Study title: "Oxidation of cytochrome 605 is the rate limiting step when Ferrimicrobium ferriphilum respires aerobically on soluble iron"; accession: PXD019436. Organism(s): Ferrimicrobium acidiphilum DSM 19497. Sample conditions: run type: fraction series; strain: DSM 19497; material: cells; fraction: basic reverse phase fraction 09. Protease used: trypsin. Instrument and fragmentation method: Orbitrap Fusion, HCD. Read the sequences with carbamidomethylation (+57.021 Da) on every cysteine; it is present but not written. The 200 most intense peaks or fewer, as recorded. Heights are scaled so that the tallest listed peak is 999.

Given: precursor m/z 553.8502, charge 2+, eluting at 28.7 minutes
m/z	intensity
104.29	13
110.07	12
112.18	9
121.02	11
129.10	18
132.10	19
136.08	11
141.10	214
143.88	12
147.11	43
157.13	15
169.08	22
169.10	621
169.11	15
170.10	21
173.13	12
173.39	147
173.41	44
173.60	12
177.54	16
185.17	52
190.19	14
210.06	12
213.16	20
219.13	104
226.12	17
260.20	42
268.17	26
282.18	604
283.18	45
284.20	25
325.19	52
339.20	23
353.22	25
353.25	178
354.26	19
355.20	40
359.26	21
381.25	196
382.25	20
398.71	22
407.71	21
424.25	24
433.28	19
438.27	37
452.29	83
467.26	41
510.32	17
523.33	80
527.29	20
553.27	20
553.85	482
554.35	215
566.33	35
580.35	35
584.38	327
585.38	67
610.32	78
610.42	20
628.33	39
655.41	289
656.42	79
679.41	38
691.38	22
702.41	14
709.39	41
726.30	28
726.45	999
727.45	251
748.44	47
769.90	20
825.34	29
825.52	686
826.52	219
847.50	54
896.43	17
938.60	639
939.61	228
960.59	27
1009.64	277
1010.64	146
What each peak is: 147.11: y1 | 260.20: y2 | 359.26: y3 | 584.38: y5 | 655.41: y6 | 726.45: y7 | 825.52: y8 | 938.60: y9 | 1009.64: y10 | 169.10: b2 | 282.18: b3 | 381.25: b4 | 452.29: b5 | 523.33: b6 | 748.44: b8 | 847.50: b9 | 960.59: b10 | 129.10: y1-18 | 141.10: a2 | 353.25: a4 | 553.85: prec^2 | 185.17: int. LV-28 | 213.16: int. LV | 226.12: int. PQ | 284.20: int. ALV | 325.19: int. PQV | 339.20: int. VAAP | 438.27: int. PQVI | 170.10: b2 iso1 | 283.18: b3 iso1 | 354.26: a4 iso1 | 382.25: b4 iso1 | 554.35: prec^2 iso1 | 585.38: y5 iso1 | 656.42: y6 iso1 | 727.45: y7 iso1 | 826.52: y8 iso1 | 939.61: y9 iso1 | 1010.64: y10 iso1
Shortlist:
#1 PALVAAPQVIK (confidence 99%)
Modifications: none; Monoisotopic mass: 1105.6859 Da; Mass error: -0.1 ppm; Explained intensity: 86%; Bond coverage: 9 of 10; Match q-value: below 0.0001; Protein: DUF929 domain-containing protein (FEAC_12650, A0A0D8FV04); Position in protein: 74-84; Species: Ferrimicrobium acidiphilum; Measured neutral mass: 1105.686 Da; Residues whose order the peaks leave open: P7-Q8